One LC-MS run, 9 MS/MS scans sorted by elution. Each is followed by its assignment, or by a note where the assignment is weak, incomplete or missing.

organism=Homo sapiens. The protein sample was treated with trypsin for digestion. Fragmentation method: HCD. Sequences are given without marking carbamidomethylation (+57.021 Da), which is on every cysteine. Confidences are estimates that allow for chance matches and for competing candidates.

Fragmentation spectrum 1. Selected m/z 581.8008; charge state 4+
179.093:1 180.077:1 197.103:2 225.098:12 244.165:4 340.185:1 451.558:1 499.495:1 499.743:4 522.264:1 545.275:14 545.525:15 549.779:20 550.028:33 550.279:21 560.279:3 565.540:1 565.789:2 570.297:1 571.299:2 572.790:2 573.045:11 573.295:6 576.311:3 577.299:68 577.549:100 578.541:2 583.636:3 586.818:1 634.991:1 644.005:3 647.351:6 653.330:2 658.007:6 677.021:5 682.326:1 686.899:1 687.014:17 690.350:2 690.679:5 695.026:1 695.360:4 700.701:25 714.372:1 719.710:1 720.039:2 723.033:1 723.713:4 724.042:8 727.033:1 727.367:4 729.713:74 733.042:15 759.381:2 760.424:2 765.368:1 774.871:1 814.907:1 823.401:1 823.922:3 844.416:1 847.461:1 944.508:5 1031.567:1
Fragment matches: 576.311 y5, 647.351 y6 +A, 760.424 y7 +L, 847.461 y8 +S, 944.508 y9 +P, 1031.567 y10 +S, 759.381 y15++, 823.401 y16++ +Q, 644.005 y18+++ +QR, 677.021 y19+++ +V, 700.701 y20+++ +A, 729.713 y21+++ +S, 225.098 b2 +HS, 340.185 b6++, 522.264 b15+++, 583.636 b17+++ +LA, 814.907 y16-NH3++, 682.326 b13-NH3++, 197.103 a2, 577.299 p-H2O++++, 577.549 p-NH3++++
Possible identities: {"HSAVQRQGSGRESPSLASREGK": "99%"}

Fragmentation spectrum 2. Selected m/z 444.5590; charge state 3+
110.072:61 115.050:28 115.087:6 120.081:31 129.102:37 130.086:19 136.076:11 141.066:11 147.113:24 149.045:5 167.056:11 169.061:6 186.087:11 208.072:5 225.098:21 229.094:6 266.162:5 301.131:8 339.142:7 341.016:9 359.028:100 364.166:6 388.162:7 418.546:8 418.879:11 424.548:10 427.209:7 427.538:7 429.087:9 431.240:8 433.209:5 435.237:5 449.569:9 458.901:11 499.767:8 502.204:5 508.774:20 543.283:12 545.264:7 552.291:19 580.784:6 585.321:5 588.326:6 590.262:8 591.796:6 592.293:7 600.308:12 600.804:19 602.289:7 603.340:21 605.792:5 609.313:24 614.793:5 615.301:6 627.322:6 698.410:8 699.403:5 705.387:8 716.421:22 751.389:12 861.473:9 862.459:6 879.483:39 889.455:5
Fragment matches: 147.113 y1 +K, 603.340 y4 +YRH, 716.421 y5 +L, 879.483 y6 +Y, 508.774 y7++ +H, 552.291 y8++ +S, 609.313 y9++ +N, 115.050 b1 +[+43.0058]-A, 229.094 b2 +N, 129.102 y1-H2O, 130.086 y1-NH3, 266.162 y2-H2O, 862.459 y6-NH3, 543.283 y8-H2O++, 600.308 y9-H2O++, 600.804 y9-NH3++, 225.098 int SH, 301.131 int HY, 339.142 int NSH, 388.162 int SHY, 502.204 int NSHY, 110.072 immonium H, 136.076 immonium Y
Possible identities: {"[+43.0058]-ANSHYLYRHK": "99%"}

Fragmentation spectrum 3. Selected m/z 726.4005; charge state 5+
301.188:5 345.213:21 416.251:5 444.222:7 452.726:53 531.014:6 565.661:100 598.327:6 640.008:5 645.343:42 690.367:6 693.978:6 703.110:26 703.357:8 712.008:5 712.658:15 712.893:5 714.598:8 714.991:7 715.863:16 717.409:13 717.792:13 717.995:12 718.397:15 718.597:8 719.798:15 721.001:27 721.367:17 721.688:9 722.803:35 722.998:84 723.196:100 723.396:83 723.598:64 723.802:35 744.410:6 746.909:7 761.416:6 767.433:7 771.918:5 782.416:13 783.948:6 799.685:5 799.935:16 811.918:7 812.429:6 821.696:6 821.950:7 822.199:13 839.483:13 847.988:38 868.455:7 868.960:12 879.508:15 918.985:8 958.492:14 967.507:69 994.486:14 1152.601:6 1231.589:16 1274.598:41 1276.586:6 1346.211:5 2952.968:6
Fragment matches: 345.213 y3 +PTK, 416.251 y4 +A, 782.416 y7 +HTQ, 811.918 y15++, 868.455 y16++ +L, 918.985 y17++ +T, 967.507 y18++ +P, 645.343 y18+++, 783.948 b14++, 847.988 b15++ +K, 565.661 b15+++, 718.397 b13-H2O++, 839.483 b15-NH3++, 722.803 p-H2O^5, 722.998 p-NH3^5, 723.196 p-NH3^5 iso1, 723.396 p-NH3^5 iso2, 723.598 p-NH3^5 iso3, 868.960 y16++ iso1
Possible identities: {"RPSSARRHHLGPTLKPTLATRTAQPDHTQAPTK": "90%"}

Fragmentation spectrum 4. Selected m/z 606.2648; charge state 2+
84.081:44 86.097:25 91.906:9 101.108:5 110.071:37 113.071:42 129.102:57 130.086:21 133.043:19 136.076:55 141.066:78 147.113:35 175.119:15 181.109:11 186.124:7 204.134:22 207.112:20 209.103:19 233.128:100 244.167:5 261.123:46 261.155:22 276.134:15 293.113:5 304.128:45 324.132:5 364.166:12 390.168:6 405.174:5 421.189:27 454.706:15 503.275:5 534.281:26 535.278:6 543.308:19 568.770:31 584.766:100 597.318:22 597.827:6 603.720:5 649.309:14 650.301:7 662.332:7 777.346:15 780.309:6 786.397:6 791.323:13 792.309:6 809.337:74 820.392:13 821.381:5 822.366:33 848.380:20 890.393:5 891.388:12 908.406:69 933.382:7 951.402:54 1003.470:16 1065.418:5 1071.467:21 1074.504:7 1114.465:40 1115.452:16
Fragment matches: 147.113 y1 +K, 204.134 y2 +G, 364.166 y3 +C, 649.309 y5 +ER, 809.337 y6 +C, 405.174 y6++, 908.406 y7 +V, 454.706 y7++, 1071.467 y8 +Y, 141.066 b1 +[+43.0058]-P, 304.128 b2 +Y, 848.380 b6, 1065.418 b8 +CG, 129.102 y1-H2O, 130.086 y1-NH3, 186.124 y2-H2O, 791.323 y6-H2O, 792.309 y6-NH3, 890.393 y7-H2O, 891.388 y7-NH3, 113.071 a1, 276.134 a2, 84.081 immonium K-NH3, 101.108 immonium K, 133.043 immonium C(cam), 136.076 immonium Y
Possible identities: {"[+43.0058]-PYVCERCGK": "90%"}

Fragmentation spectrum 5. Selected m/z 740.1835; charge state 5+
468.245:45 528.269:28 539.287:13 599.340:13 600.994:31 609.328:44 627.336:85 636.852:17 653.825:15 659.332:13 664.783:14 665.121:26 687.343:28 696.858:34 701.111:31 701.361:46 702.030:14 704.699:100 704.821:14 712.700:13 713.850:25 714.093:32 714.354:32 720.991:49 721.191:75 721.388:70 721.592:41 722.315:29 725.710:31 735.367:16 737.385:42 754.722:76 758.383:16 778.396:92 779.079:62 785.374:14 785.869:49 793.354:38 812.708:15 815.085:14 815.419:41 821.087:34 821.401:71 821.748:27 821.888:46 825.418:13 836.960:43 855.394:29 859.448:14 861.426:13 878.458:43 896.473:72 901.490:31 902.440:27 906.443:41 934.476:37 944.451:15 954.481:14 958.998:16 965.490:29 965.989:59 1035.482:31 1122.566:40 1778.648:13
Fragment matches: 836.960 y15++, 600.994 y16+++ +Q, 702.030 y19+++ +STD, 725.710 y20+++ +A, 754.722 y21+++ +S, 778.396 y22+++ +A, 821.087 y23+++ +Q, 528.269 b5, 627.336 b6 +V, 896.473 b9 +PTA, 1122.566 b11 +PE, 609.328 b6-H2O, 878.458 b9-H2O, 599.340 a6, 468.245 int PELQ, 539.287 int PELQA
Possible identities: {"TPETVVPTAPELQASASTDQPVTSEPTSRTTRGRK selected as M+1": "55%", "TPETVVPTAPELQASASTDQ[+0.9840]PVTSEPTSRTTRGRK": "35%"}

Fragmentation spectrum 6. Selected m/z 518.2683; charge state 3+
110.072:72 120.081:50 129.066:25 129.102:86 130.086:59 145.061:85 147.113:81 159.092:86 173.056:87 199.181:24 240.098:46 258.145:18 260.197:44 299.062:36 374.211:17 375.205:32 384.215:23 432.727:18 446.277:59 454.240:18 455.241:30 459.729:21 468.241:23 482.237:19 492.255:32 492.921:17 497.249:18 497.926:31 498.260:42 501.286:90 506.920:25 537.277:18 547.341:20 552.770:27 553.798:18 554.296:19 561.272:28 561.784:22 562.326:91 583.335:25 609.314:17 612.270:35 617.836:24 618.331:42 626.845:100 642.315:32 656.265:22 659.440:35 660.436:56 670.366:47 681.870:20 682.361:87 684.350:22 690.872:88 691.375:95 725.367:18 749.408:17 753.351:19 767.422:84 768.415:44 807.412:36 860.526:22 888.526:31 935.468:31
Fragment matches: 147.113 y1 +K, 260.197 y2 +L, 446.277 y3 +W, 583.335 y4 +H, 670.366 y5 +S, 767.422 y6 +P, 384.215 y6++, 562.326 y9++ +SRL, 626.845 y10++ +E, 690.872 y11++ +Q, 173.056 b1 +[+43.0058]-E, 129.102 y1-H2O, 130.086 y1-NH3, 749.408 y6-H2O, 375.205 y6-H2O++, 617.836 y10-H2O++, 618.331 y10-NH3++, 681.870 y11-H2O++, 682.361 y11-NH3++, 656.265 b5-NH3, 145.061 a1, 110.072 immonium H, 159.092 immonium W, 691.375 y11++ iso1
Possible identities: {"[+43.0058]-EQESRLPSHWLK": "99%"}

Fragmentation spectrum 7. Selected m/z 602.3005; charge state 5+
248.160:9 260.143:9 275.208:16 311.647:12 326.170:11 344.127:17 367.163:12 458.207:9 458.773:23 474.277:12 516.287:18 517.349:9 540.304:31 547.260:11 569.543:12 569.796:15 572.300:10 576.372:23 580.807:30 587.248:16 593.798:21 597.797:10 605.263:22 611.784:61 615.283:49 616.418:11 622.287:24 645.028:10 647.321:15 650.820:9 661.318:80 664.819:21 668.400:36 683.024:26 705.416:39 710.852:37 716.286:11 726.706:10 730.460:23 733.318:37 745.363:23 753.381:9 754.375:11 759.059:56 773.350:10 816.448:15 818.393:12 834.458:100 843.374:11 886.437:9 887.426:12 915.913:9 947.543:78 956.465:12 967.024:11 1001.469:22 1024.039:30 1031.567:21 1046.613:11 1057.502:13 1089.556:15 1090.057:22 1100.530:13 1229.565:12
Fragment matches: 275.208 y2 +KK, 576.372 y5 +TTV, 705.416 y6 +E, 834.458 y7 +E, 947.543 y8 +L, 474.277 y8++, 1046.613 y9 +V, 1024.039 y18++, 683.024 y18+++, 1089.556 y19++ +M, 726.706 y19+++, 759.059 y20+++ +P, 260.143 b2 +MK, 605.263 b5 +SEE, 733.318 b6 +Q, 367.163 b6++, 816.448 y7-H2O, 458.207 b4-H2O, 587.248 b5-H2O, 716.286 b6-NH3, 915.913 b16-NH3++, 344.127 int PMD, 1090.057 y19++ iso1
Possible identities: {"MKSEEQPMDLENRSTANVLEETTVKK": "90%"}

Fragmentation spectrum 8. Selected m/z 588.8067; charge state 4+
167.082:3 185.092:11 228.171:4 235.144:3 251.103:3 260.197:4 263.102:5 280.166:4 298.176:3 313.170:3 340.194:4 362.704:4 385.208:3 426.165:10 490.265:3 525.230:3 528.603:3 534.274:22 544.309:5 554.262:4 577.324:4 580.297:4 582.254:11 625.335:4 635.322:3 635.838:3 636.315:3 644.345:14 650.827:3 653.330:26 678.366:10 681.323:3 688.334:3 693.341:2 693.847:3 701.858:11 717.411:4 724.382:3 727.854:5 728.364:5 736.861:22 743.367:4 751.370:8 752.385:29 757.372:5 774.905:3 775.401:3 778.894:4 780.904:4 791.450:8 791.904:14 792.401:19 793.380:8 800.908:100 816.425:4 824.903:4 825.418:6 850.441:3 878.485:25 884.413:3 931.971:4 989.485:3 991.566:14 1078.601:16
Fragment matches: 717.411 y5, 644.345 y10++, 701.858 y11++ +D, 800.908 y13++ +PT, 534.274 y13+++, 850.441 y14++ +V, 931.971 y15++ +Y, 228.171 b2 +VK, 490.265 b4 +FD, 653.330 b5 +Y, 989.485 b16++, 693.341 y11-NH3++, 791.904 y13-H2O++, 792.401 y13-NH3++, 635.322 b5-H2O, 625.335 a5, 263.102 int FD, 280.166 int VPT-H2O, 298.176 int VPT, 426.165 int FDY, 554.262 int KFDY, 693.847 y11-NH3++ iso1
Possible identities: {"VKFDYVPTDTTPRDRWVEK": "90%"}

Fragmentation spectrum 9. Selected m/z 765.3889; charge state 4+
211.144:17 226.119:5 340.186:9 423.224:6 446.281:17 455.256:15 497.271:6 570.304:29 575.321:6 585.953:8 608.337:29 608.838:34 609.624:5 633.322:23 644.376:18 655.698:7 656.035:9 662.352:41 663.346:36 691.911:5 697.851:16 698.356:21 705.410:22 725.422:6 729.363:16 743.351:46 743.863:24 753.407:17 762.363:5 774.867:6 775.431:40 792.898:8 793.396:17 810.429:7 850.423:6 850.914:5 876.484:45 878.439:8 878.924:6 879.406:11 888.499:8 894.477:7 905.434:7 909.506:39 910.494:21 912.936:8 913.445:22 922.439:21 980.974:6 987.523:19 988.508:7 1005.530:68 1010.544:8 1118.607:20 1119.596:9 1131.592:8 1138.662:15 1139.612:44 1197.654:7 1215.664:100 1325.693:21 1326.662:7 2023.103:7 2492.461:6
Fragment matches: 446.281 y3 +WIK, 575.321 y4 +E, 662.352 y5 +S, 775.431 y6 +L, 876.484 y7 +T, 1005.530 y8 +E, 1118.607 y9 +I, 1215.664 y10 +P, 608.337 y10++, 753.407 b6, 810.429 b7 +G, 909.506 b8 +V, 455.256 b8++, 1010.544 b9 +T, 1139.612 b10 +E, 570.304 b10++, 1325.693 b11 +W, 663.346 b11++, 743.351 b12++ +C, 792.898 b13++ +V, 878.924 b15++ +N[+0.9840]G, 922.439 b16++ +S, 987.523 y8-H2O, 988.508 y8-NH3, 1197.654 y10-H2O, 729.363 y13-NH3++, 793.396 b7-NH3, 497.271 b9-NH3++, 725.422 a6, 211.144 int PI, 340.186 int PIE, 608.838 y10++ iso1
Possible identities: {"AHLRQFGVTEWCVN[+0.9840]GSPIETLSEWIK": "45%", "AHLRQFGVTEWCVNGSPIETLSEWIK selected as M+1": "40%"}
Either deamidation, or the instrument picked a heavier isotope.